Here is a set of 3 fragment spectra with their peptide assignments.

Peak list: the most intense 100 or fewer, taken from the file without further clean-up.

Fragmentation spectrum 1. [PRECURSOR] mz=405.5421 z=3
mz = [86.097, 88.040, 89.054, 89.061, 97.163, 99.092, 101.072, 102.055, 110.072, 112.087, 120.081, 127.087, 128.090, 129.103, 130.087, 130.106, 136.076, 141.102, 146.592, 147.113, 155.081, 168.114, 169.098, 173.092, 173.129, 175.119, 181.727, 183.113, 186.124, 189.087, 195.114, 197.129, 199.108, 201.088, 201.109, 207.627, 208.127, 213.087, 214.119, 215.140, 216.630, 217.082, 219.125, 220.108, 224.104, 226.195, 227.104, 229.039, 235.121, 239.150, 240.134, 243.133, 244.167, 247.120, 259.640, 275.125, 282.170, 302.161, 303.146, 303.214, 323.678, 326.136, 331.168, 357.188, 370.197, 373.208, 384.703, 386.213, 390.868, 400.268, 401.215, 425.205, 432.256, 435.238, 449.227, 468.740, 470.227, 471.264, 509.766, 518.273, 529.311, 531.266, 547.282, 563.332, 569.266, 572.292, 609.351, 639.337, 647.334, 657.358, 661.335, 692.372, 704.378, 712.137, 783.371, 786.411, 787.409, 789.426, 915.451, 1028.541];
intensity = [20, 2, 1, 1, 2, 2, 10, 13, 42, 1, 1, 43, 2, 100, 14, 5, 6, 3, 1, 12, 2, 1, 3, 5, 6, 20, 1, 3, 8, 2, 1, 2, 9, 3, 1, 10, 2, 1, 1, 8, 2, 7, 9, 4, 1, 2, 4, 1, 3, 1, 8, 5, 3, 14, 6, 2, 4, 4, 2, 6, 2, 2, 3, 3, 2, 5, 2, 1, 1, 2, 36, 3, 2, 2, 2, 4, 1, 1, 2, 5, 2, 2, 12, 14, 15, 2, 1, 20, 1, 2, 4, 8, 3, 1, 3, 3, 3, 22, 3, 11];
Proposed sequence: AERPDVDEKR - highly likely, 90%
Chemical formula: C49H83N17O19
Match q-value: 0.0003
Fragment annotation: [(175.119, "y1"), (303.214, "y2"), (432.256, "y3"), (216.630, "y3^2"), (547.282, "y4"), (323.678, "y5^2"), (572.292, "y9^2"), (201.088, "b2"), (357.188, "b3"), (569.266, "b5"), (783.371, "b7"), (207.627, "y3-H2O^2"), (173.092, "a2"), (88.040, "immonium D"), (102.055, "immonium E"), (112.087, "immonium R-NH3"), (208.127, "y3-H2O^2+i")]

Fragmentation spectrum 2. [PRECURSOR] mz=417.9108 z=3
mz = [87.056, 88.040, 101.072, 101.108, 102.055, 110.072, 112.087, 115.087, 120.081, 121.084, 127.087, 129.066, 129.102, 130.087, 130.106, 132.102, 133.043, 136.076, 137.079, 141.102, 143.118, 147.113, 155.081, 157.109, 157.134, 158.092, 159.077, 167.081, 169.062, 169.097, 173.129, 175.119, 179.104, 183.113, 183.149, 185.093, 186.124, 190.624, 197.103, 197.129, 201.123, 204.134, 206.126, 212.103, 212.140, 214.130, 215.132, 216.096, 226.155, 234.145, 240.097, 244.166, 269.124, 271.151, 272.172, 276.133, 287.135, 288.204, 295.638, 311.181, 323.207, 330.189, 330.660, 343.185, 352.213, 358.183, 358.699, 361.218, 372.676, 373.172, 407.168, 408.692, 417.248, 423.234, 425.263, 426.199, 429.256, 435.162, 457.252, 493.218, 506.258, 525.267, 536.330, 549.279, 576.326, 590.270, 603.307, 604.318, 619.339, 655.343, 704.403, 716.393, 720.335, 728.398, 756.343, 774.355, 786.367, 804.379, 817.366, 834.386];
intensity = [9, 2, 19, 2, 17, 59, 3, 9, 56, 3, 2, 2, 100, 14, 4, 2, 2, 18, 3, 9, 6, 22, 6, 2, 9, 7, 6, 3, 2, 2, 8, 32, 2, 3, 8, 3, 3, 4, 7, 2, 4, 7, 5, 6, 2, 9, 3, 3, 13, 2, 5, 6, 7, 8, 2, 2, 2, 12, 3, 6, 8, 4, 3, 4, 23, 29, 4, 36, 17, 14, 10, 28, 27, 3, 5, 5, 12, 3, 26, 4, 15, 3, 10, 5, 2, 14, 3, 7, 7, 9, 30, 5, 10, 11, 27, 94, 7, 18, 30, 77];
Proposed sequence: GRPPKPLGGGTSK - highly likely, 90%
Chemical formula: C54H94N18O16
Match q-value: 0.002
Fragment annotation: [(147.113, "y1"), (234.145, "y2"), (506.258, "y6"), (619.339, "y7"), (716.393, "y8"), (358.699, "y8^2"), (214.130, "b2"), (311.181, "b3"), (536.330, "b5"), (129.102, "y1-H2O"), (130.087, "y1-NH3"), (197.103, "b2-NH3"), (101.108, "immonium K"), (112.087, "immonium R-NH3"), (130.106, "y1-H2O+i"), (215.132, "b2+i")]

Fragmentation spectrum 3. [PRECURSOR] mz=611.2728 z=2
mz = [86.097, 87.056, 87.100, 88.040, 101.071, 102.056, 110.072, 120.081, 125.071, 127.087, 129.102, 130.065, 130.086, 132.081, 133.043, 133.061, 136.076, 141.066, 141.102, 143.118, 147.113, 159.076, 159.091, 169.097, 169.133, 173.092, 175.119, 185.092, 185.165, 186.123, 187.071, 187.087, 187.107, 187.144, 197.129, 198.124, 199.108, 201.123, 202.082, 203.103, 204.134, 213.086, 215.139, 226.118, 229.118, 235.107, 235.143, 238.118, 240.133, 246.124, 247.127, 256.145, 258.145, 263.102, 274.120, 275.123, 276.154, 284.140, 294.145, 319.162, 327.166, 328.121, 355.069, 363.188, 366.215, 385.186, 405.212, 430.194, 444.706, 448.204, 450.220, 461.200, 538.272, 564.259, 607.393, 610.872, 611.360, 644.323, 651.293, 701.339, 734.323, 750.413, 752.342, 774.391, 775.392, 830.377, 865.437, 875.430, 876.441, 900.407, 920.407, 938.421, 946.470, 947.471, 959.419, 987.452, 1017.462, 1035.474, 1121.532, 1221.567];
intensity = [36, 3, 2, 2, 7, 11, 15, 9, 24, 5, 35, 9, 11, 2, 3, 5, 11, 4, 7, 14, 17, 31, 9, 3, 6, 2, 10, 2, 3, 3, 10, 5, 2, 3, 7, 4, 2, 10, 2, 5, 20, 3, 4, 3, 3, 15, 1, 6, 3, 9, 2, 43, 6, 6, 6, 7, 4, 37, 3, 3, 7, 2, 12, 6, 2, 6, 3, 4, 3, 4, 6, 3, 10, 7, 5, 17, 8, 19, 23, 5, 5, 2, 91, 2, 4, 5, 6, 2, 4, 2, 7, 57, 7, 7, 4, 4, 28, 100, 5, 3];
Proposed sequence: DAPWTSNSSEK - almost certain, 99%
Chemical formula: C51H76N14O21
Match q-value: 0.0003
Fragment annotation: [(147.113, "y1"), (276.154, "y2"), (363.188, "y3"), (450.220, "y4"), (564.259, "y5"), (651.293, "y6"), (752.342, "y7"), (938.421, "y8"), (1035.474, "y9"), (187.071, "b2"), (129.102, "y1-H2O"), (130.086, "y1-NH3"), (258.145, "y2-H2O"), (274.120, "y5-NH3^2"), (920.407, "y8-H2O"), (461.200, "y8-NH3^2"), (1017.462, "y9-H2O"), (88.040, "a1"), (159.076, "a2"), (141.102, "internal AP-CO"), (169.097, "internal AP"), (202.082, "internal SN"), (256.145, "internal PW-CO"), (284.140, "internal PW"), (385.186, "internal PWT"), (87.056, "immonium N"), (102.056, "immonium E"), (159.091, "immonium W")]

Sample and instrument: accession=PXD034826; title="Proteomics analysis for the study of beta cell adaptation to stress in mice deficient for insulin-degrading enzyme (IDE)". Origin (species): Mus musculus. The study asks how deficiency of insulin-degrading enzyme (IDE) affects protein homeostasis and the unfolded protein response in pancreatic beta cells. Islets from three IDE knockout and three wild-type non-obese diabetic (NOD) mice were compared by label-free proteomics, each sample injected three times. Protein cleavage by trypsin. Which instrument? timsTOF. Fragment m/z values are singly charged equivalents where a charge could be assigned, and as recorded otherwise.